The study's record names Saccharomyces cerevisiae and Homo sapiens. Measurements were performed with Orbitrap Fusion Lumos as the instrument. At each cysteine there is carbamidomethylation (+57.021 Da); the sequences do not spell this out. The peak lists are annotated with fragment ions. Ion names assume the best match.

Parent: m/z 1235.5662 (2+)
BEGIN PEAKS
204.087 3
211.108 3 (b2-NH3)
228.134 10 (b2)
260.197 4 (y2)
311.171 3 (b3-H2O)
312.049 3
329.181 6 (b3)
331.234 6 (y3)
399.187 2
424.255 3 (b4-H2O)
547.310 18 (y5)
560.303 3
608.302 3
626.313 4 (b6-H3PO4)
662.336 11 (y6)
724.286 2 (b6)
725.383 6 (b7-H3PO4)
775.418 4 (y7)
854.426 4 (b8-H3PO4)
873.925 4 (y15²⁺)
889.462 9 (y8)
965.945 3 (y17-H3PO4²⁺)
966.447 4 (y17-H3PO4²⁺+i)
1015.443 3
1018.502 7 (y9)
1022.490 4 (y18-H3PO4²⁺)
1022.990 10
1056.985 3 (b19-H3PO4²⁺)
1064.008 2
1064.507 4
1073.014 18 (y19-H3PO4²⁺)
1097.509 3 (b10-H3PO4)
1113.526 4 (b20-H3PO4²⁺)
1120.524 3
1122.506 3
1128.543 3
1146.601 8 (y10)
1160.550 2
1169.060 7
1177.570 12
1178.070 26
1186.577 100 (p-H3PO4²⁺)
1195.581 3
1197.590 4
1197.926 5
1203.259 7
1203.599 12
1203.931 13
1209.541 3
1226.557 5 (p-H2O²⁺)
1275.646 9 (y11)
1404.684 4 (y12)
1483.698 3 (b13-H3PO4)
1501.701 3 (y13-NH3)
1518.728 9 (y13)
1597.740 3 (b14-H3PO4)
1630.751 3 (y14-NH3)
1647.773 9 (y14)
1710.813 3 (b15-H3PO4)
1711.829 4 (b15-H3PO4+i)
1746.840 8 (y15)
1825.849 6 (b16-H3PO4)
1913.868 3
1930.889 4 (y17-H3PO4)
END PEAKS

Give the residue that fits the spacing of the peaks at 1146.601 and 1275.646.
The difference is 129.045, which corresponds to glutamate (E), residue mass 129.043.

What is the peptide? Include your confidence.
VQTLS[+79.9663]DVENEEKENIDSEALK
Certainty: firm, 99%

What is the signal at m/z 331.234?
The ion observed at m/z 331.234 is y3. It represents the last 3 residues (ALK), charge 1+.

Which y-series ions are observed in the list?
y2, y3, y5, y6, y7, y8, y9, y10, y11, y12, y13, y14 and y15.

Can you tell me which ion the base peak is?
m/z 1186.577 is labelled p-H3PO4²⁺, which refers to the whole peptide after loss of phosphoric acid.